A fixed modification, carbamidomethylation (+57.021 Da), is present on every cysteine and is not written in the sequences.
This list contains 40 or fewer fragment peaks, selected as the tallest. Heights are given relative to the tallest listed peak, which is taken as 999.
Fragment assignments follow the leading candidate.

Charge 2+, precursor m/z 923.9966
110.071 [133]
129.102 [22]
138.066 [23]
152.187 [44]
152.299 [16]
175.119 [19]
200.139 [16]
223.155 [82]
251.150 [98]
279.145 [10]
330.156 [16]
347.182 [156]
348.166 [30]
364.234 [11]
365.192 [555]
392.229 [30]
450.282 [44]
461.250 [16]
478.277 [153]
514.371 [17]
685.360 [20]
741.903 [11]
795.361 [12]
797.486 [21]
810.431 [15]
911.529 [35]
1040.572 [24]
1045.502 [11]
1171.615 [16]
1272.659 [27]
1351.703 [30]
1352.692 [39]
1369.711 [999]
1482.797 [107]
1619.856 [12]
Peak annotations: 175.119 is y1+ +R, 514.371 is y4+ +LIL, 797.486 is y7+ +GPE, 911.529 is y8+ +N, 1040.572 is y9+ +E, 1171.615 is y10+ +M, 1272.659 is y11+ +T, 1369.711 is y12+ +P, 685.360 is y12++, 1482.797 is y13+ +I, 741.903 is y13++, 1619.856 is y14+ +H, 810.431 is y14++, 365.192 is b3+ +NLH, 478.277 is b4+ +I, 1351.703 is y12-H2O+, 1352.692 is y12-NH3+, 347.182 is b3-H2O+, 348.166 is b3-NH3+, 461.250 is b4-NH3+, 200.139 is a2+, 450.282 is a4+, 223.155 is internal LH-CO, 251.150 is internal LH, 364.234 is internal LHI, 110.071 is imm. H
Candidate: NLHIPTMENGPELILR
Match confidence: 99%
Modifications: none | Elemental formula: C81H135N23O24S | Calculated mass: 1845.9771 Da | Precursor mass error: +0.8 ppm | Share of listed intensity explained: 94% | Taxon: Homo sapiens | Order not shown by the fragments: N1-L2, G10-E12

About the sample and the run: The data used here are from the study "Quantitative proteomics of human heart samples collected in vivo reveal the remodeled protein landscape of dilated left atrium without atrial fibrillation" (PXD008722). The sample was taken from Homo sapiens. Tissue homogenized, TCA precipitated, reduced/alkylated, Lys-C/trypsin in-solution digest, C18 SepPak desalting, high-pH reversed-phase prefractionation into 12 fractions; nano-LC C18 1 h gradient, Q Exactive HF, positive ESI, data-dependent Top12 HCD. Experimental condition: material: right atrium biopsy; clinical group: mitral valve regurgitation; fraction: 2. Peptides were generated by digestion with trypsin. Acquired with HCD fragmentation.